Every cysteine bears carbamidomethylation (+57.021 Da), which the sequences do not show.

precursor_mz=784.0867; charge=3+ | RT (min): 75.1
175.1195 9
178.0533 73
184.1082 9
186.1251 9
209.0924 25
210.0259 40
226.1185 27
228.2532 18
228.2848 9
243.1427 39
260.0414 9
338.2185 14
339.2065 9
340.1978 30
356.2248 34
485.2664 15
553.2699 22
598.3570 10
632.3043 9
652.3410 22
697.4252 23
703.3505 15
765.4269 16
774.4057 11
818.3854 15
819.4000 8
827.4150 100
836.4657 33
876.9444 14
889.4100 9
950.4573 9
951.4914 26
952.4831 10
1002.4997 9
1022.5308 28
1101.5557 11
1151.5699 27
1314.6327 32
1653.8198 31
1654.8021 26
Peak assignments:
- 175.1195: y1
- 553.2699: y4
- 652.3410: y5
- 765.4269: y6
- 836.4657: y7
- 951.4914: y8
- 1022.5308: y9
- 1151.5699: y10
- 1314.6327: y11
- 1653.8198: y15
- 827.4150: y15(2+)
- 876.9444: y16(2+)
- 243.1427: b2
- 356.2248: b3
- 485.2664: b4
- 598.3570: b5
- 697.4252: b6
- 226.1185: b2-17
- 338.2185: b3-18
- 339.2065: b3-17
- 186.1251: int GK
- 340.1978: int PGGK
- 632.3043: int PGGKYE
Interpretation: NKLELVPGGKYEADALVTYNR (confidence 0.99)
Modified residues: none; Explained intensity: 66%; Cleavages seen: 14 of 20; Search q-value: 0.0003; Measured neutral mass: 2349.238 Da; Order taken from the database: N1-K2, P7-K10, T18-N20

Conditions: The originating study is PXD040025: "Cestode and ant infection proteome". Organism(s): Temnothorax nylanderi. Proteins were subjected to digestion with trypsin. Fragmentation was carried out by HCD, with Q Exactive HF as the instrument.